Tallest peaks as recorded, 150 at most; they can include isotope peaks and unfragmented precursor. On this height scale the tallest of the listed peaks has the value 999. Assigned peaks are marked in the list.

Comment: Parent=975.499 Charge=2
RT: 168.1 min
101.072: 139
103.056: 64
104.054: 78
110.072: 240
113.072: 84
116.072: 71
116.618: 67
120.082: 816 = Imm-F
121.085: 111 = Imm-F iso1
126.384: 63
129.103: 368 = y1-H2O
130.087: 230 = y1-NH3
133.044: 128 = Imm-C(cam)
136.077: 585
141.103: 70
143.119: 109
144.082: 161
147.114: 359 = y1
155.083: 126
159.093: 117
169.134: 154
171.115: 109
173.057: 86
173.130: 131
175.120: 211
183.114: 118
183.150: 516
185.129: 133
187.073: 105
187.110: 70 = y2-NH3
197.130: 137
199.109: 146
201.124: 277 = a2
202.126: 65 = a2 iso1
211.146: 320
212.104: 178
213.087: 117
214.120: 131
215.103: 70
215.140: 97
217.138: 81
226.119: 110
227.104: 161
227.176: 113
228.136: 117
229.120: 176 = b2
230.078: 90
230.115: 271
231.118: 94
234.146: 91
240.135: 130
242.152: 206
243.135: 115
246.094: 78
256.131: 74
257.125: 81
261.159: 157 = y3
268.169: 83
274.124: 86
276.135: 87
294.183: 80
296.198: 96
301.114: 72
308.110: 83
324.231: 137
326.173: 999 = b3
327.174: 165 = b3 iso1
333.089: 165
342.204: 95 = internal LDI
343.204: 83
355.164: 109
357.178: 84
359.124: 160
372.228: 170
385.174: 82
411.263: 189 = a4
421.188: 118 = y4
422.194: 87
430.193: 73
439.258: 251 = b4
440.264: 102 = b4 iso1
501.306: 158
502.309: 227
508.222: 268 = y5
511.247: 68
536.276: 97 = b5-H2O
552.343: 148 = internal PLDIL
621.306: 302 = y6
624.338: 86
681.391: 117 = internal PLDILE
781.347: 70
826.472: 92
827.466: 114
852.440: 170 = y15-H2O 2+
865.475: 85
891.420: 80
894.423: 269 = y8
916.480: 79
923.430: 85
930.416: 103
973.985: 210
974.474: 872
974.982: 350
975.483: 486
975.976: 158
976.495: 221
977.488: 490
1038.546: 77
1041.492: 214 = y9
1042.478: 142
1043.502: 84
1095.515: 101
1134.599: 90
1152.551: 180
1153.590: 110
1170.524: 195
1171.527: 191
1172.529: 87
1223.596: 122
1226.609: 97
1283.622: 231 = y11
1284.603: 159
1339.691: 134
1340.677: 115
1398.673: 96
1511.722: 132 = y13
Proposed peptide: EVPLDILEFC(+57.02)ILSC(+57.02)GGK
Posterior probability: 0.99
Modifications: carbamidomethylation on C10 and carbamidomethylation on C14
Calculated monoisotopic mass: 1948.9638 Da
Share of listed intensity explained: 32%
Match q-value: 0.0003
Measured neutral mass: 1948.983 Da

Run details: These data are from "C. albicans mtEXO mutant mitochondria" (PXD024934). Derived from Candida albicans. Experimental condition: material: isolated mitochondria; extract: FASP trypsin digest. Cleaved with trypsin. MS instrument: LTQ Orbitrap Elite | fragmentation: HCD.